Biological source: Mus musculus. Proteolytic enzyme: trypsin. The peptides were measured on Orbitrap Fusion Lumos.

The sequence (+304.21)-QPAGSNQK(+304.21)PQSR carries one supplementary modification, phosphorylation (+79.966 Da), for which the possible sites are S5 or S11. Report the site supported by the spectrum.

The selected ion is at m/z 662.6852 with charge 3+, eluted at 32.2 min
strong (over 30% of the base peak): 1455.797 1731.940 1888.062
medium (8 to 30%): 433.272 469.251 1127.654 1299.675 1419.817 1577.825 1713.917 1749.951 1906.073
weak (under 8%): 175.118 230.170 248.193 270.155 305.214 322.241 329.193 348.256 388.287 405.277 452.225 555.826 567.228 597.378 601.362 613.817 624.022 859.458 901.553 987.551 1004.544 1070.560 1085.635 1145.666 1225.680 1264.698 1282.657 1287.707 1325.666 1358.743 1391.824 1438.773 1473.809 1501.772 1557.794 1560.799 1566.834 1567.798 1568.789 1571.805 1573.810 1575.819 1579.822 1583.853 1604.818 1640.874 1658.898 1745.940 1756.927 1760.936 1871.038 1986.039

Position of the modification: S11. Written out: (+304.21)-QPAGSNQK(+304.21)PQS(+79.97)R. With the modification on S11 there is a fit to y(4) at 567.228, b(6) at 859.458 and b(8) at 1419.817; with it on S5 there is not.

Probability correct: 99%
Explained peaks: 175.118 is y(1) | 567.228 is y(4) | 433.272 is b(1) | 601.362 is b(3) | 859.458 is b(6) | 1419.817 is b(8) | 469.251 is y(4)-H3PO4 | 901.553 is y(5)-H3PO4 | 1287.707 is y(9)-H3PO4 | 1358.743 is y(10)-H3PO4 | 1455.797 is y(11)-H3PO4 | 405.277 is a(1) | 1391.824 is a(8) | 1986.039 is p | 305.214 is cleaved tag